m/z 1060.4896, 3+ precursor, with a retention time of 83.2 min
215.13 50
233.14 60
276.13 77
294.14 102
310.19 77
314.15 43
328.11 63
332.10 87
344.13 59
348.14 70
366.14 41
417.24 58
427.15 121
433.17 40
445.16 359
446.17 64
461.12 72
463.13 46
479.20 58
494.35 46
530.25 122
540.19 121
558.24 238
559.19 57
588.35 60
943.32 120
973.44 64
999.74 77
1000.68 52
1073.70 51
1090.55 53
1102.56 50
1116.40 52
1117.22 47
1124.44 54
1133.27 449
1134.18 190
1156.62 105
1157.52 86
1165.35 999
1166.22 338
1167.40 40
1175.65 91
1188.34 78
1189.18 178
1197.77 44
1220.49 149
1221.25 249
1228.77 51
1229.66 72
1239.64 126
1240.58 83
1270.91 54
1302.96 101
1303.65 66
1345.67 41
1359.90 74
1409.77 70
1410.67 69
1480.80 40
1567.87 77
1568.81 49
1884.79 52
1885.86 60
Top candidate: C[+31.9898]PETLFQPSFIGMESAGIHETTYNSIM[+15.9949]K
Confidence: 40%
Fragment annotation:
215.13 50 b2-H2O
233.14 60 b2
276.13 77 y2-H2O
294.14 102 y2
310.19 77 unknown
314.15 43 unknown
328.11 63 unknown
332.10 87 unknown
344.13 59 b3-H2O
348.14 70 unknown
366.14 41 unknown
417.24 58 unknown
427.15 121 unknown
433.17 40 unknown
445.16 359 b4-H2O
446.17 64 b4-H2O isotope
461.12 72 unknown
463.13 46 b4
479.20 58 unknown
494.35 46 y4
530.25 122 unknown
540.19 121 unknown
558.24 238 b5-H2O
559.19 57 b5-H2O isotope
588.35 60 unknown
943.32 120 y17(2+)
973.44 64 y8
999.74 77 y18(2+)
1000.68 52 unknown
1073.70 51 unknown
1090.55 53 unknown
1102.56 50 y9
1116.40 52 unknown
1117.22 47 unknown
1124.44 54 unknown
1133.27 449 unknown
1134.18 190 unknown
1156.62 105 unknown
1157.52 86 unknown
1165.35 999 y21(2+)
1166.22 338 unknown
1167.40 40 unknown
1175.65 91 unknown
1188.34 78 unknown
1189.18 178 unknown
1197.77 44 unknown
1220.49 149 y22-H2O(2+) or y22-NH3(2+)
1221.25 249 unknown
1228.77 51 unknown
1229.66 72 unknown
1239.64 126 y10
1240.58 83 y10 isotope
1270.91 54 unknown
1302.96 101 y23(2+)
1303.65 66 unknown
1345.67 41 unknown
1359.90 74 unknown
1409.77 70 unknown
1410.67 69 unknown
1480.80 40 y13
1567.87 77 y14
1568.81 49 y14 isotope
1884.79 52 y17
1885.86 60 y17 isotope

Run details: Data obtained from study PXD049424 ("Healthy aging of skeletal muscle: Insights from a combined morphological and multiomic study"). The sample was sourced from Homo sapiens. The sample: material: skeletal muscle biopsy; clinical group: healthy (no neuromuscular disorder); extract: whole tissue protein lysate, tryptic digest. Digestion enzyme: trypsin. The spectra come from Orbitrap Fusion Lumos, and fragmentation was by HCD. Fragment tolerance: 0.5 m/z.